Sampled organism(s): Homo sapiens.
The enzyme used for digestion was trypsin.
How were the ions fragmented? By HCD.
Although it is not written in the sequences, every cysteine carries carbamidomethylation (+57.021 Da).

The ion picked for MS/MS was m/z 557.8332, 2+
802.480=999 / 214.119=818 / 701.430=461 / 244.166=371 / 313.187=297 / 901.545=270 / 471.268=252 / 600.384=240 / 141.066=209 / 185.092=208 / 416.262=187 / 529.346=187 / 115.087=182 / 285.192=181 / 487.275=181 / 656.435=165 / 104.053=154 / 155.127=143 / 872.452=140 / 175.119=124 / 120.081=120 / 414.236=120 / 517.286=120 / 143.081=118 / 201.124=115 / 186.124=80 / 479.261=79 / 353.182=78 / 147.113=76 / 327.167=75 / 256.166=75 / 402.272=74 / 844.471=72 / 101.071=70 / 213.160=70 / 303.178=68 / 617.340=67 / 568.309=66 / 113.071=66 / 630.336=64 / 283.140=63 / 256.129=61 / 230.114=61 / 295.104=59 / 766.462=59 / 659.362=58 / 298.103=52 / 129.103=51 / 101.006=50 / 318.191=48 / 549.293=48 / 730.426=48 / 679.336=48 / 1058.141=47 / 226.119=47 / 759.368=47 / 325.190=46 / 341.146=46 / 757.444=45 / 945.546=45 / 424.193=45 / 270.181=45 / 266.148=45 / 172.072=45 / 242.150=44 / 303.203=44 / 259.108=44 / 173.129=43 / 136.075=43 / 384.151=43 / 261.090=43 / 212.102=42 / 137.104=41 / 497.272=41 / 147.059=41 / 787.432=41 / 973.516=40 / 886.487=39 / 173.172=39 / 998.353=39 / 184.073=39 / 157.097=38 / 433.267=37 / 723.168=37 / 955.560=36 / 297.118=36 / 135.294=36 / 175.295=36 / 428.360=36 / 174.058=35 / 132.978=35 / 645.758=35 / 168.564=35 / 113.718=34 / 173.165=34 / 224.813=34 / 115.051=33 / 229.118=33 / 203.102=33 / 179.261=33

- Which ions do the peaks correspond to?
  101.071 (imm. Q); 173.129 (internal VT-28); 175.119 (y1); 185.092 (internal TT-18); 186.124 (a2); 201.124 (internal VT); 203.102 (internal TT); 213.160 (internal LV); 214.119 (b2); 242.150 (internal IQ); 285.192 (a3); 303.178 (y2); 313.187 (b3); 414.236 (b4); 416.262 (y3); 497.272 (b5-18); 529.346 (y4); 568.309 (b6-18); 600.384 (y5); 701.430 (y6); 802.480 (y7); 901.545 (y8)

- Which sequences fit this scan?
  (carb)-GLVTTAIIQR (almost certain)

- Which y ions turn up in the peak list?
  y1, y2, y3, y4, y5, y6, y7 and y8.

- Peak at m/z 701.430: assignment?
  m/z 701.430 corresponds to y6, i.e. the last 6 residues (TAIIQR), charge 1+.

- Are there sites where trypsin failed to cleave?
  It has none.